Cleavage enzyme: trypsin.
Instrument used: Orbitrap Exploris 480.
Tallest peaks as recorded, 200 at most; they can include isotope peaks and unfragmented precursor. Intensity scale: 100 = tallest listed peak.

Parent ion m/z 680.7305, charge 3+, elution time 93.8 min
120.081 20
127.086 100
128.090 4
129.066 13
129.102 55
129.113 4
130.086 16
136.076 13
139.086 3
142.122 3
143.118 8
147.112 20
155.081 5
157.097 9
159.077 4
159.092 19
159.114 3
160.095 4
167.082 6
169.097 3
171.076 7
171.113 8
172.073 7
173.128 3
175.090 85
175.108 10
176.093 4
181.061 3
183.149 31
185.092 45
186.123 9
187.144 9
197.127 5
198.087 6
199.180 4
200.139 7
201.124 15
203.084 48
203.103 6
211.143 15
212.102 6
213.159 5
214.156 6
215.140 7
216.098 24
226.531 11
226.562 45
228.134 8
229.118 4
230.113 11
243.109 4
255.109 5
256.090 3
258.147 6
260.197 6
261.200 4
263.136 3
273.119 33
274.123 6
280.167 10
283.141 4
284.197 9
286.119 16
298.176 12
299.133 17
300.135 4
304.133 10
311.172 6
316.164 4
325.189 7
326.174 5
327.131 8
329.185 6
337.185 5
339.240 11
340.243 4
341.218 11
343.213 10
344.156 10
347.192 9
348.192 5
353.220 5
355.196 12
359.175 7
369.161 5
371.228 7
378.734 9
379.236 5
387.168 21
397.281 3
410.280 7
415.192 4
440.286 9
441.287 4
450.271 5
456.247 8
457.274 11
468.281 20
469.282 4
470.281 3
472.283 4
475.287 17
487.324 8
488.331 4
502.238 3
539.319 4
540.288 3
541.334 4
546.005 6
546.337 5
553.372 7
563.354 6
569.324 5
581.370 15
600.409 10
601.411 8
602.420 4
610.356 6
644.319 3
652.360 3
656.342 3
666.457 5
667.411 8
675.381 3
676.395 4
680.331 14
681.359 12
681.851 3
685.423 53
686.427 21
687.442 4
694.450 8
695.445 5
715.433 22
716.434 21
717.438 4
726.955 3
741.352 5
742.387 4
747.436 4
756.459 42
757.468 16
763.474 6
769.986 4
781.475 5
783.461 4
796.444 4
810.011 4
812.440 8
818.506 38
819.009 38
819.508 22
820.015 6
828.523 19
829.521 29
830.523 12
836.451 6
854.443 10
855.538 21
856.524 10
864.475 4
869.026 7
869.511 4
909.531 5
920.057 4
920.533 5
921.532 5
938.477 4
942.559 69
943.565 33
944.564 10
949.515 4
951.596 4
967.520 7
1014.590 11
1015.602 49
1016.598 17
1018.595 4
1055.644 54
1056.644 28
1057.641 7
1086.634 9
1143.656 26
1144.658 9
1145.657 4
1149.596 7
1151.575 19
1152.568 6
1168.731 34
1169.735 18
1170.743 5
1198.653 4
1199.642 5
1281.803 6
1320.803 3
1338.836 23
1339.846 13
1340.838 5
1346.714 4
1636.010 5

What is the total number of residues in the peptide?
20 residues in total.

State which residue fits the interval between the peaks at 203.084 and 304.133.
The gap equals 101.049 and corresponds to threonine (T), which has a residue mass of 101.048.

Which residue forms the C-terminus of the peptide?
Lysine (K)

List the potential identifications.
AMTTPSLGLLLSVAPIKAEK
Conf.: very high

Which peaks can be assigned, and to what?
{"175.090": "a2", "942.559": "y9", "129.102": "y1-H2O", "1055.644": "y10", "685.423": "y6", "203.084": "b2", "756.459": "y7", "819.009": "y16++ iso1", "818.506": "y16++", "1168.731": "y11", "943.565": "y9 iso1", "1056.644": "y10 iso1", "1338.836": "y13", "819.508": "y16++ iso2", "387.168": "b4-H2O", "686.427": "y6 iso1", "855.538": "y8", "147.112": "y1", "468.281": "int PSLGL", "1169.735": "y11 iso1", "475.287": "y4", "286.119": "b3-H2O", "757.468": "y7 iso1", "130.086": "y1-NH3", "1339.846": "y13 iso1", "298.176": "int PSL", "355.196": "int PSLG", "339.240": "int PIK", "457.274": "y4-H2O", "854.443": "b9-H2O", "280.167": "int PSL-H2O", "304.133": "b3", "343.213": "y6++", "944.564": "y9 iso2", "378.734": "y7++", "284.197": "int LGL", "347.192": "y3", "667.411": "y6-H2O", "869.026": "y17++", "967.520": "b10-H2O", "371.228": "int SLGL", "1057.641": "y10 iso2", "1281.803": "y12", "329.185": "y3-H2O", "258.147": "y2-H2O", "820.015": "y16++ iso3", "1170.743": "y11 iso2", "1636.010": "y16", "379.236": "y7++ iso1", "741.352": "b8-H2O", "1340.838": "y13 iso2", "176.093": "a2 iso1", "769.986": "y15++", "539.319": "int PIKAE", "340.243": "int PIK iso1", "469.282": "int PSLGL iso1", "502.238": "b5", "397.281": "int LGLL"}

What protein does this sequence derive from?
Alcohol dehydrogenase, class IV (Ferpe_1767, H9UE77), residues 369 to 388.

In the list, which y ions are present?
y1, y3, y4, y6, y7, y8, y9, y10, y11, y12, y13, y15, y16 and y17.

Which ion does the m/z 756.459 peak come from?
For m/z 756.459, the assignment is y7: the last 7 residues (APIKAEK), charge 1+.

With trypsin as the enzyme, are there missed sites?
Total missed: 1 (after K17).